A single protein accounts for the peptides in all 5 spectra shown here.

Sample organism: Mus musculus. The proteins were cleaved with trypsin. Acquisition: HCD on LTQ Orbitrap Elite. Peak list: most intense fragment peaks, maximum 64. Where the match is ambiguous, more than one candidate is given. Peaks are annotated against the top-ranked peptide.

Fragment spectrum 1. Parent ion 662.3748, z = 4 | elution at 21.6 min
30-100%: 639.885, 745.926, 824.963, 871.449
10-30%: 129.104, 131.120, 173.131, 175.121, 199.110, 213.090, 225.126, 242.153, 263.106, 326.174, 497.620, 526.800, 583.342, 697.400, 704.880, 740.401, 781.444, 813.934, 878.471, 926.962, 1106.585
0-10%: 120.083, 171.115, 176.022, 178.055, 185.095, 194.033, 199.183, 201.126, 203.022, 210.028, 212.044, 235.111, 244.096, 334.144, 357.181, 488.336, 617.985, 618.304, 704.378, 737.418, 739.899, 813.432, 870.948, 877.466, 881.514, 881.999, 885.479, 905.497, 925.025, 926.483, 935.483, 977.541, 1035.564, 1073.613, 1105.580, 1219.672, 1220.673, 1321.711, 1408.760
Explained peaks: 175.121 [y1 +R], 526.800 [y8^2], 583.342 [y9^2 +L], 639.885 [y10^2 +I], 697.400 [y11^2 +D], 745.926 [y12^2 +P], 497.620 [y12^3], 781.444 [y13^2 +A], 824.963 [y14^2 +S], 925.025 [y16^2 +SL], 1073.613 [y19^2 +PSI], 199.110 [b2 +TP], 885.479 [b9], 1035.564 [y8-NH3], 737.418 [y12-NH3^2], 171.115 [a2], 173.131 [SI-CO internal], 185.095 [PS internal], 201.126 [SI internal], 213.090 [PD internal], 326.174 [PDI internal]
Plausible peptides:
#1 TPSSKPSISLSAPDILPLHC(+57.02)TIRR	0.90
Looks chimeric with: LQDFASTIEVMEEGKKR, charge 3, m/z 661.02; its peaks: 242.153 [b2], 357.181 [b3], 488.336 [y4], 877.466 [y7], 1105.580 [y9]

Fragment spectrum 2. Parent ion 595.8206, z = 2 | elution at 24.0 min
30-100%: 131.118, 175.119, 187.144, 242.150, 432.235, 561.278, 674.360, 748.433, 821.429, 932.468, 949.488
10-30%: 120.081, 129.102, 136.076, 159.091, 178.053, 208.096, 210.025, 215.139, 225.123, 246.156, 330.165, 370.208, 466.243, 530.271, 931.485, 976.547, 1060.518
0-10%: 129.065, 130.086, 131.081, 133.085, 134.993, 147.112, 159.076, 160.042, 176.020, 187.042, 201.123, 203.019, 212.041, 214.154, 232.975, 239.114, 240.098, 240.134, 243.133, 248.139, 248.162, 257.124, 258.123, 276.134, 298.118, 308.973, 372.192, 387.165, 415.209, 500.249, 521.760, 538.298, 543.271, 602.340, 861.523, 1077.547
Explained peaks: 175.119 [y1 +R], 246.156 [y2 +A], 432.235 [y3 +W], 561.278 [y4 +E], 674.360 [y5 +L], 821.429 [y6 +F], 949.488 [y7 +Q], 1077.547 [y8 +Q], 242.150 [b2 +LQ], 370.208 [b3 +Q], 415.209 [y3-NH3], 543.271 [y4-H2O], 931.485 [y7-H2O], 932.468 [y7-NH3], 466.243 [y7-H2O^2], 1060.518 [y8-NH3], 530.271 [y8-H2O^2], 225.123 [b2-NH3], 500.249 [b4-NH3], 214.154 [a2], 215.139 [LE-CO internal], 243.133 [LE internal], 248.139 [QF-CO internal], 257.124 [QQ internal], 258.123 [WA internal], 276.134 [QF internal], 387.165 [EWA internal], 120.081 [imm F], 159.091 [imm W]
Plausible peptides:
#1 LQQFLEWAR	0.99

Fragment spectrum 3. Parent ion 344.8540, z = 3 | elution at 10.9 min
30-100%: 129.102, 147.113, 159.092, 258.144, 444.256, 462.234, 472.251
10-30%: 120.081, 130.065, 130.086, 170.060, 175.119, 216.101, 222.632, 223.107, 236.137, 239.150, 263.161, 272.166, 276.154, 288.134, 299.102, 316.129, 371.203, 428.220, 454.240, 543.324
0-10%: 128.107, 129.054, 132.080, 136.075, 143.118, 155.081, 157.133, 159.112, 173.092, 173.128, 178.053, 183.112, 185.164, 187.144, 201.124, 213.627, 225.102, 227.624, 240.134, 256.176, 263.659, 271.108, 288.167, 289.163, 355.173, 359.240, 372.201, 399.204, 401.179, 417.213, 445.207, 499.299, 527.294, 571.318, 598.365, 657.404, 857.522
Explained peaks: 147.113 [y1 +K], 276.154 [y2 +E], 462.234 [y3 +W], 256.176 [b2 +VR], 371.203 [b3 +D], 472.251 [b4 +T], 571.318 [b5 +V], 129.102 [y1-H2O], 130.086 [y1-NH3], 258.144 [y2-H2O], 445.207 [y3-NH3], 223.107 [y3-NH3^2], 239.150 [b2-NH3], 120.081 [b2-NH3^2], 454.240 [b4-H2O], 227.624 [b4-H2O^2], 444.256 [a4], 543.324 [a5], 173.128 [TV-CO internal], 183.112 [TV-H2O internal], 201.124 [TV internal], 288.134 [WE-CO internal], 316.129 [WE internal], 159.092 [imm W]
Plausible peptides:
#1 VRDTVWEK	0.99

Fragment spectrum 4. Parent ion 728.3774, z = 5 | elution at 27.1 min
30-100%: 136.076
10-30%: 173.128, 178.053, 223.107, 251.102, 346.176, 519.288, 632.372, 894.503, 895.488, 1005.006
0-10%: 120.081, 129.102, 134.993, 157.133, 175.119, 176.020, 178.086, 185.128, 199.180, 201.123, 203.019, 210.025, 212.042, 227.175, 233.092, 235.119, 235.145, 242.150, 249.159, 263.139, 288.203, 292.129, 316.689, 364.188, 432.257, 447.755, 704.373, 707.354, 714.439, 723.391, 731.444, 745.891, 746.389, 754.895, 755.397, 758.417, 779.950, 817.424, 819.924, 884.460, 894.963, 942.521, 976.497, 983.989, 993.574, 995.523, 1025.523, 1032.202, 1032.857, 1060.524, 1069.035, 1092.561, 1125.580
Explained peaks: 175.119 [y1 +R], 432.257 [y3 +KE], 519.288 [y4 +S], 632.372 [y5 +L], 316.689 [y5^2], 731.444 [y6 +V], 894.503 [y7 +Y], 447.755 [y7^2], 993.574 [y8 +V], 723.391 [y12^2], 894.963 [y15^2 +SQQ], 976.497 [y16^2 +Y], 1005.006 [y17^2 +G], 1069.035 [y18^2 +Q], 1125.580 [y19^2 +L], 251.102 [b2 +YS], 364.188 [b3 +L], 1060.524 [y18-NH3^2], 233.092 [b2-H2O], 346.176 [b3-H2O], 223.107 [a2], 173.128 [SL-CO internal], 199.180 [LL-CO internal], 201.123 [SL internal], 227.175 [LL internal], 235.119 [PH internal], 235.145 [VY-CO internal], 242.150 [LQ internal], 263.139 [VY internal], 292.129 [YQ internal], 136.076 [imm Y]
Plausible peptides:
#1 YSLYQC(+57.02)PHLLLLQGYSQQHDSLVYVLSKER	0.99

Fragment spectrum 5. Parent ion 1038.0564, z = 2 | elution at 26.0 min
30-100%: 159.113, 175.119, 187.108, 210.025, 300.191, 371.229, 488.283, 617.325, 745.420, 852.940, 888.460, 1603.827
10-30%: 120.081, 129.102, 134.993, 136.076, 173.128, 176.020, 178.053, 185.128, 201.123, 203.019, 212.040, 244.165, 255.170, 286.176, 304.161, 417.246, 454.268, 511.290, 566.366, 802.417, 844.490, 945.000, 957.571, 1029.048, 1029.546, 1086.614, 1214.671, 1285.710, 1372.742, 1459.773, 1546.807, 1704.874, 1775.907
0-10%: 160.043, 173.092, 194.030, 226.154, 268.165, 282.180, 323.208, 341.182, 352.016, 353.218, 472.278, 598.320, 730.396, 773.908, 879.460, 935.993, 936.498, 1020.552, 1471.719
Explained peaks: 175.119 [y1 +R], 304.161 [y2 +E], 417.246 [y3 +L], 488.283 [y4 +A], 617.325 [y5 +E], 745.420 [y6 +K], 844.490 [y7 +V], 957.571 [y8 +L], 1086.614 [y9 +E], 1214.671 [y10 +Q], 1285.710 [y11 +A], 1372.742 [y12 +S], 1459.773 [y13 +S], 730.396 [y13^2], 1546.807 [y14 +S], 773.908 [y14^2], 1603.827 [y15 +G], 802.417 [y15^2], 1704.874 [y16 +T], 852.940 [y16^2], 1775.907 [y17 +A], 888.460 [y17^2], 945.000 [y18^2 +L], 187.108 [b2 +SV], 300.191 [b3 +L], 371.229 [b4 +A], 472.278 [b5 +T], 879.460 [y17-H2O^2], 935.993 [y18-H2O^2], 282.180 [b3-H2O], 353.218 [b4-H2O], 454.268 [b5-H2O], 511.290 [b6-H2O], 598.320 [b7-H2O], 159.113 [a2], 1029.048 [parent-H2O^2], 1029.546 [parent-NH3^2], 173.092 [AT internal], 185.128 [LA internal], 268.165 [LAT-H2O internal], 286.176 [LAT internal], 936.498 [y18-H2O^2 M+1]
Plausible peptides:
#1 SVLATGSSSAQELVKEALER	0.99

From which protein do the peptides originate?
Ras-associating and dilute domain-containing protein (Radil, Q69Z89).

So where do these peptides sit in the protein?
SVLATGSSSAQELVKEALER (109-128), YSLYQCPHLLLLQGYSQQHDSLVYVLSKER (272-301), TPSSKPSISLSAPDILPLHCTIRR (308-331), VRDTVWEK (495-502), LQQFLEWAR (702-710).

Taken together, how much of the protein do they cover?
The peptides cover 91 of the 1099 residues, i.e. 8%.